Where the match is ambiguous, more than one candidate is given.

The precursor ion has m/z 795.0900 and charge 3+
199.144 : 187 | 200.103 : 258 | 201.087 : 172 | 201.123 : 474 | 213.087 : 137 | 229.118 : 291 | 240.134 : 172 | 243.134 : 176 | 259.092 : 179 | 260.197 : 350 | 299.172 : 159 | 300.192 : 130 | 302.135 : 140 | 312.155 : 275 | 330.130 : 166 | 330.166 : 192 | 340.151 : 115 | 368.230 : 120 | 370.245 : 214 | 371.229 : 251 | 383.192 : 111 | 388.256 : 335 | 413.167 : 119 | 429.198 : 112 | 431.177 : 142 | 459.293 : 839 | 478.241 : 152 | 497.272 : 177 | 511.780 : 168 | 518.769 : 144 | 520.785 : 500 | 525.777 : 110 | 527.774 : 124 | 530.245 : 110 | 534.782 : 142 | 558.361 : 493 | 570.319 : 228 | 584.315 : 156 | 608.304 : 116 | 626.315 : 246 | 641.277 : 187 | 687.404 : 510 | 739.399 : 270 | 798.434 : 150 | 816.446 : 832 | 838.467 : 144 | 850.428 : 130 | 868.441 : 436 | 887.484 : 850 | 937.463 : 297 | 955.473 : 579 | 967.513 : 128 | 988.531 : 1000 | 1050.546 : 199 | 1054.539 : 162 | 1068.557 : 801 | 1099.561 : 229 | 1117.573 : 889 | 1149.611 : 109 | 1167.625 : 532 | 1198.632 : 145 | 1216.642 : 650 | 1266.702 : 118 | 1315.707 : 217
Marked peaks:
y2+: 260.20
y3+: 388.26
y4+: 459.29
y5+: 558.36
y6+: 687.40
y7+: 816.45
y8+: 887.48
y9+: 988.53
y10+: 1117.57
y11+: 1216.64
y12+: 1315.71
b2+: 240.13
b3+: 368.23
b4+: 497.27
b5+: 626.32
b6+: 739.40
b7+: 868.44
b8+: 955.47
b8++: 478.24
b9+: 1068.56
b9++: 534.78
b10+: 1167.63
b10++: 584.32
b11+: 1266.70
y3-H2O+: 370.25
y3-NH3+: 371.23
y7-H2O+: 798.43
y10-H2O+: 1099.56
y11-H2O+: 1198.63
b5-H2O+: 608.30
b7-H2O+: 850.43
b8-H2O+: 937.46
b9-H2O+: 1050.55
b9-H2O++: 525.78
b10-H2O+: 1149.61
int(VV): 199.14
int(AQ): 200.10
int(AE): 201.09
int(SI): 201.12
int(VE): 229.12
int(EL): 243.13
int(EE): 259.09
int(VAQ): 299.17
int(SIV): 300.19
int(ETA): 302.14
int(LES-H2O): 312.16
int(AEE): 330.13
int(LES): 330.17
int(AEEV): 429.20
int(ETAE): 431.18
Proposed sequence: (pyro)-QKKEELESIVVETAEEVAQLK
How sure: secure
PTMs: cyclisation to pyroglutamate on the N-terminus; Formula: C104H175N25O38; Monoisotopic mass: 2382.2530 Da; Error: -2.0 ppm; Intensity explained: 87%; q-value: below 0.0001; Source protein: C4-type zinc ribbon domain-containing protein (CT1375, Q8KCN8); Observed mass: 2382.248 Da; Order not fixed by the main ion series: Q1-K2, L20-K21

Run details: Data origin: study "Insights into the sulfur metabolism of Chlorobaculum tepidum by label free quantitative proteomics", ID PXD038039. Source species: Chlorobaculum tepidum TLS. The sample: material: whole cell lysate; time: 40 hours post incubation. Digestion: trypsin. Note that fragmentation was by HCD.